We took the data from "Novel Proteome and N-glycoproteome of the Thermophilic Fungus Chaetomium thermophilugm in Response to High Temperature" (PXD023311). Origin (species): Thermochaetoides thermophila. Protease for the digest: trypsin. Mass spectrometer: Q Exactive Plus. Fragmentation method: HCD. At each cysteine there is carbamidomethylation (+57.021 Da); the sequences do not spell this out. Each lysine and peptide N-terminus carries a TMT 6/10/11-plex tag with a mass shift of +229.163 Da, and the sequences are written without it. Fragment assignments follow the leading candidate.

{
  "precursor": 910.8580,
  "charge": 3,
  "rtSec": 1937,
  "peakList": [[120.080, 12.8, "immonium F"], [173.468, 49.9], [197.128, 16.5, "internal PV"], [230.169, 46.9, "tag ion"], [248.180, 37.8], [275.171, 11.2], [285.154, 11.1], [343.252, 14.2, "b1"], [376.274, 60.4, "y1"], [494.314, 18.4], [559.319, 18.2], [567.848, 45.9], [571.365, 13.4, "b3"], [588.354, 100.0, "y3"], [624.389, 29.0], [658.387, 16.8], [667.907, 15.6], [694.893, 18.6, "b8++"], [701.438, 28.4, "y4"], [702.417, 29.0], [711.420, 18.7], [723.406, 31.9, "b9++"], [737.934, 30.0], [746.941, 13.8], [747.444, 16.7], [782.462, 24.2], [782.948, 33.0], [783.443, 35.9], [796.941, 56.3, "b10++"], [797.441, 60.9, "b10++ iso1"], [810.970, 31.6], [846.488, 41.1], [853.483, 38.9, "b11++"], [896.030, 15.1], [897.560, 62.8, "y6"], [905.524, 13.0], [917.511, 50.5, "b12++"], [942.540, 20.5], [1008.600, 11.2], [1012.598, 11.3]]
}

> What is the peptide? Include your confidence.
  ILDKMEAEGFIQPVIPDK (prob. 99%)

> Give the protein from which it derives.
Putative ABC transporter protein (CTHT_0068740, G0SH54, Chaetomium thermophilum), residues 370 to 387.

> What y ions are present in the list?
y1, y3, y4 and y6.

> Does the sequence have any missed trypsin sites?
1 altogether: after K4.

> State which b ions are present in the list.
b1, b3, b8, b9, b10, b11 and b12.